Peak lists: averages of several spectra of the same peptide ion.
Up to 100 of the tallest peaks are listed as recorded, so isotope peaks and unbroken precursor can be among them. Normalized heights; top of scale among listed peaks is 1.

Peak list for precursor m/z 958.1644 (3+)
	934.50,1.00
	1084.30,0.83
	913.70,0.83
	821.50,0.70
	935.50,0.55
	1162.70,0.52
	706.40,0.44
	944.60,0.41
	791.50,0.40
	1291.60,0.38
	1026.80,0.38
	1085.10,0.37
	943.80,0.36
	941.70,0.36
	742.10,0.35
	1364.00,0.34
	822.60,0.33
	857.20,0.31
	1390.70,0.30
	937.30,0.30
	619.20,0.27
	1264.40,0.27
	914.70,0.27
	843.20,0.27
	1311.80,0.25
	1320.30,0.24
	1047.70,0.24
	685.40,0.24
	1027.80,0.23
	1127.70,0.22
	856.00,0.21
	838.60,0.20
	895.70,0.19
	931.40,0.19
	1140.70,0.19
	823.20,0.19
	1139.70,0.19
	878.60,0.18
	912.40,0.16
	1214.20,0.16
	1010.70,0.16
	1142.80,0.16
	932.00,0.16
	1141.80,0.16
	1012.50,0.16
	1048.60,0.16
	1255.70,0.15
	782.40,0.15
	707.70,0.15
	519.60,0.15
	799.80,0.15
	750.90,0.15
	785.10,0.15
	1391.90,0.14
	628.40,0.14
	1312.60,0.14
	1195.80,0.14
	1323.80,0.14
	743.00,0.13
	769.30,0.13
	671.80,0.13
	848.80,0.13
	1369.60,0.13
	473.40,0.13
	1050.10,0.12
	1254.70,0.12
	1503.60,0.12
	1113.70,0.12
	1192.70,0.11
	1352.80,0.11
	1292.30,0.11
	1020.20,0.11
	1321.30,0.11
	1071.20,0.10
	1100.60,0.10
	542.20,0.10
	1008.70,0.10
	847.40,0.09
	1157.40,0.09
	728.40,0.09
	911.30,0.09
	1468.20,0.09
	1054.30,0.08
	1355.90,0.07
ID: DLDEDIRGKDVLIVEDIIDSGNTLSK, 99%
PTMs: none
Calculated mass: 2871.4713 Da
Explained intensity: 50%
Backbone bonds with an ion: 14 of 25
Protein match: Hypoxanthine phosphoribosyltransferase (hpt, P0A9M2)
Protein positions: 85-110
Residues whose order the peaks leave open: D1-E4, D5-R7, G8-D10, V11-L12, G21-L24
Peaks accounted for: y6 at 619.20; y7 at 706.40; y8 at 821.50; y9 at 934.50; y10 at 1047.70; y11 at 1162.70; y12 at 1291.60; y13 at 1390.70; y19++ at 1008.70; b4 at 473.40; b7 at 857.20; b10 at 1157.40; b12 at 1369.60; b12++ at 685.40; b13++ at 742.10; b14++ at 791.50; b15++ at 856.00; b16++ at 913.70; b18++ at 1026.80; b19++ at 1084.30; b20++ at 1127.70; b24++ at 1320.30; b25++ at 1364.00; y8 M+1 at 822.60; y9 M+1 at 935.50; y10 M+1 at 1048.60

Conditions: Species: Escherichia coli. The data were collected using CID fragmentation. Expect fragment mass errors of up to 0.5 m/z.